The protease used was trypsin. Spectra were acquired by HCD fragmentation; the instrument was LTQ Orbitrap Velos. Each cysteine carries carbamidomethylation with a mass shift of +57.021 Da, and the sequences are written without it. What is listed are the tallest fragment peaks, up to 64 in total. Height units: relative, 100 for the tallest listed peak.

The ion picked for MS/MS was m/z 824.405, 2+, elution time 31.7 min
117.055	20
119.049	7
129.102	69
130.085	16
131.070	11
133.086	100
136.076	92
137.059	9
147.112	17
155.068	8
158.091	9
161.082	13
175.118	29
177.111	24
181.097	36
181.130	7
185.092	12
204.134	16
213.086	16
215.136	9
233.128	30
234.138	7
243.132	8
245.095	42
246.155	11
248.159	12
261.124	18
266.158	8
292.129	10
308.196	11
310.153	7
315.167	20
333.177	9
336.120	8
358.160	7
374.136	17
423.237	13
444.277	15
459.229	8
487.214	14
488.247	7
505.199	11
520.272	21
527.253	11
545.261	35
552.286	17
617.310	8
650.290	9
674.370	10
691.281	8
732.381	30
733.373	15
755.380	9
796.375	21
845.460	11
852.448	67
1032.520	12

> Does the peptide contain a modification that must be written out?
Yes, oxidation on M6.

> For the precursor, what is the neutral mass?
1646.795 Da [(m/z − 1.00728) × 2].

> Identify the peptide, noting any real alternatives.
KYPYPM(ox)PPLPDEGK
Probability correct: 0.99
Also possible: none in contention

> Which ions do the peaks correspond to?
147.112 (y1), 204.134 (y2), 333.177 (y3), 545.261 (y5), 755.380 (y7), 852.448 (y8), 552.286 (b4), 796.375 (b6), 129.102 (y1-H2O), 130.085 (y1-NH3), 315.167 (y3-H2O), 527.253 (y5-H2O), 308.196 (internal PPL), 136.076 (immonium Y)